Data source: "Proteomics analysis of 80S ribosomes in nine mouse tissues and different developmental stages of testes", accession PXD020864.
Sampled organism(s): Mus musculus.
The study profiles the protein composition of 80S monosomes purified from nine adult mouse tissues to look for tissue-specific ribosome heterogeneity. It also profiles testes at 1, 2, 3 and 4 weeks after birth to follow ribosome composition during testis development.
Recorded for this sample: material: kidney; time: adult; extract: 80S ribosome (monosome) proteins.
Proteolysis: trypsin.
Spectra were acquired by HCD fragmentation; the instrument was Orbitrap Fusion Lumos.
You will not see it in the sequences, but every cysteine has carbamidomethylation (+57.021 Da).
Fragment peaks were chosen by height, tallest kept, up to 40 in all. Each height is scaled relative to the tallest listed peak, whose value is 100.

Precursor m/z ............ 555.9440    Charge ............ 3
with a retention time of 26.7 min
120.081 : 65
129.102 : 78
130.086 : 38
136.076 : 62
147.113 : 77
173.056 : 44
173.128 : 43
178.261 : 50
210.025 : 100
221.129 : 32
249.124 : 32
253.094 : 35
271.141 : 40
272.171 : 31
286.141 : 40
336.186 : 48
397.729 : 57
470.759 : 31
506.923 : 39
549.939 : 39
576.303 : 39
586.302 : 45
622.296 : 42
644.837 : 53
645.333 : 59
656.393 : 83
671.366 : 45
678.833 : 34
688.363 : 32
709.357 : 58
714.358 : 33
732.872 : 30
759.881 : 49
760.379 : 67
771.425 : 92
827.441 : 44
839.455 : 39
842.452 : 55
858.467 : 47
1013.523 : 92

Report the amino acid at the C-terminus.
Lysine (K)

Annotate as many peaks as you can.
immonium F: 120.081
y1-H2O: 129.102
y1-NH3: 130.086
immonium Y: 136.076
y1: 147.113
a2: 221.129
b2: 249.124
y7++: 397.729
y13+++: 506.923
p-H2O+++: 549.939
y10++: 576.303
b11++: 622.296
y11++: 644.837
y11++ iso1: 645.333
b12++: 678.833
y12++: 709.357
y13++: 759.881
y13++ iso1: 760.379

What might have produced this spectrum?
FTEHVEEGRASLYK
Probability correct: 0.99
Likely interfering peptide: VGNADGPLIEK (2+, m/z 556.80): b3 271.141, y6 656.393, y7 771.425, y10 1013.523